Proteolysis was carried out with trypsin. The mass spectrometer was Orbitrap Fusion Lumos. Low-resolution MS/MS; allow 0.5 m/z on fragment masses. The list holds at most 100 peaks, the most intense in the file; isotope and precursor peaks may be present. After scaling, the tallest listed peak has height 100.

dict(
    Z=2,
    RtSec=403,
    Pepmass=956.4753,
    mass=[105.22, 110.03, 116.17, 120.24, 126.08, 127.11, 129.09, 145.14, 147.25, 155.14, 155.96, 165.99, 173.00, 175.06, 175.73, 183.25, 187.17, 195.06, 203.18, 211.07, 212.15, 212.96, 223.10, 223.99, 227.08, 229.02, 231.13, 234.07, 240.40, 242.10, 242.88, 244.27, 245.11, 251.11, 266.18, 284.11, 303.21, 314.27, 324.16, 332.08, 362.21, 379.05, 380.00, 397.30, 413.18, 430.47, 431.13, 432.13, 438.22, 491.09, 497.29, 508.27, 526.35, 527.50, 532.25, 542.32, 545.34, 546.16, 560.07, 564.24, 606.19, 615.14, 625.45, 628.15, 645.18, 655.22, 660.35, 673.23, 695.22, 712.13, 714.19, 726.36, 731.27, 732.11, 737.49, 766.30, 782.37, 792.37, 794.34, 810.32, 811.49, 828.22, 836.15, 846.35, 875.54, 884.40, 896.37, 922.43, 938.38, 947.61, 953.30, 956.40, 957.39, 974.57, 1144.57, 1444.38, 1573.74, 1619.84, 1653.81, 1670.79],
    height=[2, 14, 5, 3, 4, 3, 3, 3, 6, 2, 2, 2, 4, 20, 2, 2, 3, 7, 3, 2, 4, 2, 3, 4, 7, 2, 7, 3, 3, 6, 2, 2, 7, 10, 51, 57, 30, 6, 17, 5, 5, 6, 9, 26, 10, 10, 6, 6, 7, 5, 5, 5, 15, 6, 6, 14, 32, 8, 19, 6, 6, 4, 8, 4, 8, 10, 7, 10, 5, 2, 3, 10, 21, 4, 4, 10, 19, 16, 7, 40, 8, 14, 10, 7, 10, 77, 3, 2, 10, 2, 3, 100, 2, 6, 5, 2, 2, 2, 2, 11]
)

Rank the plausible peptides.
* SGPPEGGSVAVQDADIEKR 0.99

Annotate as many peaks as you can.
145.14	b2
175.06	y1
223.99	b3-H2O
242.10	b3
303.21	y2
497.29	a6
545.34	y4
546.16	y4 13C
564.24	b7-H2O
660.35	y5
731.27	y6
732.11	y6 13C
836.15	y16++
846.35	y7
875.54	y17-H2O++
884.40	y17++
938.38	b11
947.61	parent-H2O++
974.57	y8
1144.57	y10
1573.74	y15
1653.81	y16-NH3
1670.79	y16

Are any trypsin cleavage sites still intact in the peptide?
1, namely after K18.

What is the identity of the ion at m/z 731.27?
The peak at m/z 731.27 comes from y6, that is, the last 6 residues (ADIEKR), charge 1+.

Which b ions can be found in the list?
b2, b3 and b11.